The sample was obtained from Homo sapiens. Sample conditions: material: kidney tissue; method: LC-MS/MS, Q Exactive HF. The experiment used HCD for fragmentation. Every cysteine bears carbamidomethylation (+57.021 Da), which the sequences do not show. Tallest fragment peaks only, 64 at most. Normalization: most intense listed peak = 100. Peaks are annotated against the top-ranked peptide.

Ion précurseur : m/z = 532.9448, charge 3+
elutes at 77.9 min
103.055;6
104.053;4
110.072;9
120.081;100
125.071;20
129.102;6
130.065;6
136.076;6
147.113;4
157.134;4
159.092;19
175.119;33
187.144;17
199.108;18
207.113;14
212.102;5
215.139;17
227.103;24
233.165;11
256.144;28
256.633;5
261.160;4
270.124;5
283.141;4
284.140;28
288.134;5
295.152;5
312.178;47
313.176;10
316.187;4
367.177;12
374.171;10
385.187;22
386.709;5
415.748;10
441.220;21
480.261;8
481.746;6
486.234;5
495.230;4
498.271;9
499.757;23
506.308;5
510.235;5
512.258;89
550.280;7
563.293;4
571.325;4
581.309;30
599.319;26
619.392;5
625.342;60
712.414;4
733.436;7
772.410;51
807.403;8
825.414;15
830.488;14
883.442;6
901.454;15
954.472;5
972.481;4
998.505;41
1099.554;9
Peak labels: y1 +R 175.119; y2 +H 312.178; y3 +E 441.220; y4 +A 512.258; y4++ 256.633; y5 +L 625.342; y5++ 313.176; y6 +F 772.410; y6++ 386.709; y7 +E 901.454; y8 +P 998.505; y8++ 499.757; y9 +T 1099.554; y9++ 550.280; b2 +PW 284.140; b3 +T 385.187; b4 +L 498.271; b5 +T 599.319; b7 +PE 825.414; b8 +F 972.481; y2-NH3 295.152; y4-NH3 495.230; y7-H2O 883.442; b3-H2O 367.177; b4-H2O 480.261; b5-H2O 581.309; b7-H2O 807.403; b8-H2O 954.472; a2 256.144; a5 571.325; int TL-CO 187.144; int TP 199.108; int TL 215.139; int PE 227.103; int FL-CO 233.165; int FL 261.160; int WT-H2O 270.124; int WT 288.134; int TLT 316.187; int PEF 374.171; imm H 110.072; imm F 120.081; imm W 159.092
Candidate peptides: {"PWTLTPEFLAEHR": 0.99}
PTMs: none; Precursor error: +1.8 ppm; Share of listed intensity explained: 86%; Cleavages seen: 11 of 12; Protein match: Choline-phosphate cytidylyltransferase A (PCYT1A, P49585); Position in protein: 150-162; Taxon: Homo sapiens; Measured neutral mass: 1595.813 Da